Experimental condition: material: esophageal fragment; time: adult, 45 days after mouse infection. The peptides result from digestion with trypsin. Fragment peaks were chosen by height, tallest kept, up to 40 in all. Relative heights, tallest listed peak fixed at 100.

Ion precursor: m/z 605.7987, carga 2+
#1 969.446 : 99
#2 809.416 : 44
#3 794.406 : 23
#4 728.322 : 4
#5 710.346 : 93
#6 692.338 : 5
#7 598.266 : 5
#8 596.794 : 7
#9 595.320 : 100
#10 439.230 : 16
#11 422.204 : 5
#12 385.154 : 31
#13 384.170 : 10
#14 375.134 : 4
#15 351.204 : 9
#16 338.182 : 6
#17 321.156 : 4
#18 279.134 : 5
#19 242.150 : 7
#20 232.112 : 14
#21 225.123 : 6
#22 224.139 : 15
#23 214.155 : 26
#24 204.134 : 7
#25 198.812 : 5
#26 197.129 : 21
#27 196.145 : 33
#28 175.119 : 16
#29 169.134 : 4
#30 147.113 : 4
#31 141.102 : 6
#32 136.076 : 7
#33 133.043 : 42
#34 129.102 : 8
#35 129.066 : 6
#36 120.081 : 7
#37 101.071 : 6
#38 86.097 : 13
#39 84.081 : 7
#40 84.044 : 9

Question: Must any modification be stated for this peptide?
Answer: Yes, it carries carbamidomethylation on C3.

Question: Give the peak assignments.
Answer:
84.044	imm. Q-NH3
86.097	imm. L/I
101.071	a1+
133.043	imm. C(cam)
136.076	imm. Y
175.119	y1+
214.155	a2+
224.139	b2-H2O+
225.123	b2-NH3+
242.150	b2+
321.156	y2-NH3+
338.182	y2+
375.134	internal C[+57.0215]VD
384.170	b3-H2O+
385.154	b3-NH3+
422.204	y3-NH3+
439.230	y3+
595.320	y5+
596.794	p-H2O++
598.266	b5-H2O+
692.338	y6-H2O+
710.346	y6+
809.416	y7+
969.446	y8+

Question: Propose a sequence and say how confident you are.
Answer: QLC[+57.0215]VDGVTYR (firm, 99%)

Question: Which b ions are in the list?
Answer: b2.

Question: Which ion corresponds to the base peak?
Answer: The peak at m/z 595.320 is assigned to y5+, which represents the last 5 residues (GVTYR), charge 1+.

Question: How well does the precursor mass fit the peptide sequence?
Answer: The m/z calculates to 605.7979, so the error is +1.4 ppm.